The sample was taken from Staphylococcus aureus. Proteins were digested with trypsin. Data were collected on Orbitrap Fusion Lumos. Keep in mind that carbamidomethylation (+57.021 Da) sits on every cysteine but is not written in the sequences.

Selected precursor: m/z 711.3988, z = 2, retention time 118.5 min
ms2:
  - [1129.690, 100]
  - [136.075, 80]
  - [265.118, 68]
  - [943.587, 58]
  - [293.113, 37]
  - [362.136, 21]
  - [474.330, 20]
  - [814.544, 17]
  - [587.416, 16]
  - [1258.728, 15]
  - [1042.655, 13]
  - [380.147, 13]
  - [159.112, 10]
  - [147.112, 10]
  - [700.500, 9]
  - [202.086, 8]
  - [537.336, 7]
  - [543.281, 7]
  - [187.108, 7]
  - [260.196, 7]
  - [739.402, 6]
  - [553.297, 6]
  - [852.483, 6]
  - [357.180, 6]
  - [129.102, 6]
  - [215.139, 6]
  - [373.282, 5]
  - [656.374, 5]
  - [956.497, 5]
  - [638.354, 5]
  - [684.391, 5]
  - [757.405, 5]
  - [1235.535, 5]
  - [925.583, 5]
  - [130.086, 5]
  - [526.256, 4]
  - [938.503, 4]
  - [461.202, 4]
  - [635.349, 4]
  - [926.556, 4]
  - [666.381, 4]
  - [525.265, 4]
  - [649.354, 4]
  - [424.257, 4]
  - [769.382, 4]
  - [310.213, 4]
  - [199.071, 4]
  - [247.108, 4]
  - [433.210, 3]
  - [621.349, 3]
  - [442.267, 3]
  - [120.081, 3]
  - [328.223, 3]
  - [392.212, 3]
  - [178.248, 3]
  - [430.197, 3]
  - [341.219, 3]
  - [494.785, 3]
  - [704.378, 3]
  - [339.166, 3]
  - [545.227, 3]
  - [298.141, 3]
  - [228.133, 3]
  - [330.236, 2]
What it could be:
1. YESVENLLTLIK (99%)
Mods: none
Error: +1.2 ppm
Cleavages seen: 11 of 11
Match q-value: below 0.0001
Protein: Glutamyl-tRNA(Gln) amidotransferase subunit A (gatA, Q9RF07)
Location: 5-16
Taxon: Staphylococcus aureus
Explained peaks: y1-18 at 129.102, y1-17 at 130.086, immonium Y at 136.075, y1 at 147.112, int. SV-28 at 159.112, int. SV at 187.108, int. LT at 215.139, int. NL at 228.133, y2 at 260.196, a2 at 265.118, b2 at 293.113, int. LLT-18 at 310.213, int. LLT at 328.223, int. ENL-18 at 339.166, int. NLL at 341.219, int. ENL at 357.180, b3-18 at 362.136, y3 at 373.282, b3 at 380.147, int. SVEN at 430.197, int. NLLT at 442.267, b4-18 at 461.202, y4 at 474.330, y5 at 587.416, y11-17^2+ at 621.349, y6 at 700.500, y7 at 814.544, y8-18 at 925.583, y8-17 at 926.556, y8 at 943.587, y9 at 1042.655, y10 at 1129.690, y11 at 1258.728